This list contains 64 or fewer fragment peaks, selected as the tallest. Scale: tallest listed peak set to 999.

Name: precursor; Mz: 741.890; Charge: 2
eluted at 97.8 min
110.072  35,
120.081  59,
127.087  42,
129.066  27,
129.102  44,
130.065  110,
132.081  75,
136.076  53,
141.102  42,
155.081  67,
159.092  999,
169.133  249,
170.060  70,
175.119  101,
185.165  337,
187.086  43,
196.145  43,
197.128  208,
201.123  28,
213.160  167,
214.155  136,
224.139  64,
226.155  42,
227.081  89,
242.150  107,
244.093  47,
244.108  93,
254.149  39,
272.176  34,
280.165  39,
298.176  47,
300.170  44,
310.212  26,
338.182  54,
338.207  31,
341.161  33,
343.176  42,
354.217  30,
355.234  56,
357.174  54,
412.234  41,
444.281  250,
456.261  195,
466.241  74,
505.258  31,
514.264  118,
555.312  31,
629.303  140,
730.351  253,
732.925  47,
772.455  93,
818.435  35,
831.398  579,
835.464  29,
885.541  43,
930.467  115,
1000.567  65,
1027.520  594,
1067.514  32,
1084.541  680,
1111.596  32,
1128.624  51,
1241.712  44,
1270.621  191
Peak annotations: y1 +R 175.119, y2 +Y 338.182, y3 +Q 466.241, y4 +Y 629.303, y5 +T 730.351, y6 +T 831.398, y7 +V 930.467, y8 +P 1027.520, y8^2+ 514.264, y9 +G 1084.541, y10 +W 1270.621, b2 +VL 213.160, b4 +WG 456.261, y8-H2O^2+ 505.258, y9-NH3 1067.514, a2 185.165, internal-GP-CO 127.087, internal-GP 155.081, internal-PV-CO 169.133, internal-PV 197.128, internal-VT 201.123, internal-WG 244.108, internal-GPV 254.149, internal-LW-CO 272.176, internal-PVT-H2O 280.165, internal-PVT 298.176, internal-LW 300.170, internal-WGP 341.161, immonium Y 136.076, immonium W 159.092
Possible sequences:
1. VLWGPVTTYQYR (almost certain, 99%)
Modifications: none
Calculated monoisotopic mass: 1481.7667 Da
Protein: Flavin-containing monooxygenase (LOC127350568, A0A8C4DID8)
Protein positions: 464-475
Protein's organism: Dicentrarchus labrax
Looks chimeric with: QLIQDISLQPSLK (2+, m/z 741.93): b2 242.150, b3 355.234, y4 444.281, y7 772.455, y8 885.541, y9 1000.567, y10 1128.624, y11 1241.712

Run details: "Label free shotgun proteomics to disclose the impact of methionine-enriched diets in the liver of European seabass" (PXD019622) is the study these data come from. Source species: Dicentrarchus labrax. The sample: material: liver; time: 85 days of feeding. For digestion, trypsin was used. Instrument | Q Exactive.